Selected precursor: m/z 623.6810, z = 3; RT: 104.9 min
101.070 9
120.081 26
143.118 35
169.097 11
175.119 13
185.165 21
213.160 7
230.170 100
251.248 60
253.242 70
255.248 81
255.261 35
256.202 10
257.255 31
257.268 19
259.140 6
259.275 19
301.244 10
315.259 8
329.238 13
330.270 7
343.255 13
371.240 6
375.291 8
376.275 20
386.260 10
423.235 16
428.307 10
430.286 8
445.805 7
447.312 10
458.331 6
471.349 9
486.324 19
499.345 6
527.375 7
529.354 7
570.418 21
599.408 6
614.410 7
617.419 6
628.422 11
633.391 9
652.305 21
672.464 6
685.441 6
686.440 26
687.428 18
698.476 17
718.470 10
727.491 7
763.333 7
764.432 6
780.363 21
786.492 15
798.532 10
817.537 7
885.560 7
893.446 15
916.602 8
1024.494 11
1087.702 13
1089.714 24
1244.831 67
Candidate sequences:
#1 VIK[TMT6plex]QFMIQGGDFTR [99%]
Molecular formula: C82[13C]4H138N21[15N]O22S; Theoretical neutral mass: 1868.0181 Da; From protein: Peptidyl-prolyl cis-trans isomerase (A0A3Q2C785); Protein positions: 96-109; Species: Cyprinodon variegatus; Measured neutral mass: 1868.021 Da; Order not shown by the fragments: V1-I2, G9-D11, F12-T13
Explained peaks: 175.119: y1, 423.235: y3, 652.305: y6, 780.363: y7, 893.446: y8, 1024.494: y9, 213.160: b2, 570.418: b3, 698.476: b4, 259.140: y2-17, 763.333: y7-17, 185.165: a2, 101.070: imm. Q, 120.081: imm. F, 230.170: whole tag

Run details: Organism: Cyprinodon variegatus. The sample: run type: fraction series; material: liver; sex: male; TMT mix: 5 ethinyl estradiol 100 ng/L pools and 5 solvent control (DMSO) pools; time: 7 days exposure. Digestion was done with trypsin. What were the spectra measured on? LTQ Orbitrap Elite.